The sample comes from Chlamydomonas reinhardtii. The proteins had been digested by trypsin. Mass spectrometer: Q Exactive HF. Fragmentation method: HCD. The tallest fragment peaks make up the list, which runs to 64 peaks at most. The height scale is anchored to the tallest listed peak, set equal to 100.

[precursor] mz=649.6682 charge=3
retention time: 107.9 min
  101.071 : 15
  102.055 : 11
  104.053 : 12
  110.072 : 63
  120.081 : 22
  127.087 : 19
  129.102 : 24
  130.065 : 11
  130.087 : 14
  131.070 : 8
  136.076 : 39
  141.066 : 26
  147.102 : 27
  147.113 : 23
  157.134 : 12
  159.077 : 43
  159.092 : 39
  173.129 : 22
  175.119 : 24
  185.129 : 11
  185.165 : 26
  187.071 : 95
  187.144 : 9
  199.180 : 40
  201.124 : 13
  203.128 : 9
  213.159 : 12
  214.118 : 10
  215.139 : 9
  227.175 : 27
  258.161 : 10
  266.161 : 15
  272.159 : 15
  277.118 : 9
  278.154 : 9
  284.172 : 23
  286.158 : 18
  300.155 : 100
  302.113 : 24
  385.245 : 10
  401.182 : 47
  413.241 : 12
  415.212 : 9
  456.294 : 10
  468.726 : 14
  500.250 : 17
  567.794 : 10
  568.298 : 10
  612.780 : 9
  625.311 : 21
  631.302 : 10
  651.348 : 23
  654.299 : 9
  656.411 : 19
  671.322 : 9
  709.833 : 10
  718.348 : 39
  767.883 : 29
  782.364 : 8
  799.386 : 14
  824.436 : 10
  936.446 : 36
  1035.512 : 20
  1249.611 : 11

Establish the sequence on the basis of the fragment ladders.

The precursor at m/z 649.6682, charge 3+, has a neutral mass of 1945.983 Da.

In the y series, reading runs from the C-terminus and begins at water plus a proton (19.018):
y1 147.113: +128.095 = K
y2 284.172: +137.059 = H
y3 415.212: +131.040 = M
y5 671.322: +256.110 = a mass that would fit Q + Q
y6 799.386: +128.064 = Q
y7 936.446: +137.060 = H
y8 1035.512: +99.066 = V
y10 1249.611: +214.099 = a gap (could be D + V, in either order)
The gap from the last y ion to the whole peptide (MH+) is 697.38, which corresponds to a gap that this step does not resolve

Series: b; read from: N-terminus; start: a proton (1.007):
b(n) 187.071: +186.064 = a gap (could be W, or A + D, or E + G, in either order)
b(n) 300.155: +113.084 = L/I
b(n) 413.241: +113.086 = L/I

Across the two ladders, b 413.241 to the complement of y 1249.611: 285.15 = a gap (could be E + R, or V + W, in either order)

So far the sequence reads [gap 186.064]LL[gap 285.15][gap 214.099]VHQ[gap 256.110]MHK, with masses in place of the unread parts. L stands for leucine or isoleucine, which have the same mass.

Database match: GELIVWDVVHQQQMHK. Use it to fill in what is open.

GE accounts for the 186.064 gap (calc. 186.064).
VW accounts for the 285.15 gap (calc. 285.148).
DV accounts for the 214.099 gap (calc. 214.095).
QQ accounts for the 256.110 gap (calc. 256.117).
The whole peptide comes to 1945.983 Da, against 1945.983 measured.

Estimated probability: 0.99
Interpreted peaks:
y1+	147.113
y2+	284.172
y3+	415.212
y5+	671.322
y6+	799.386
y7+	936.446
y7++	468.726
y8+	1035.512
y9++	567.794
y10+	1249.611
y10++	625.311
y11++	718.348
y12++	767.883
b2+	187.071
b3+	300.155
b4+	413.241
y1-H2O+	129.102
y1-NH3+	130.087
y2-H2O+	266.161
y5-NH3+	654.299
y6-NH3+	782.364
y11-NH3++	709.833
a2+	159.077
a3+	272.159
a4+	385.245
int(IV-CO)	185.165
int(LI-CO)	199.180
int(IV)	213.159
int(LI)	227.175
int(WD)	302.113
int(VWD)	401.182
int(VWDV)	500.250
Q immonium	101.071
E immonium	102.055
M immonium	104.053
H immonium	110.072
W immonium	159.092
y9++ iso1	568.298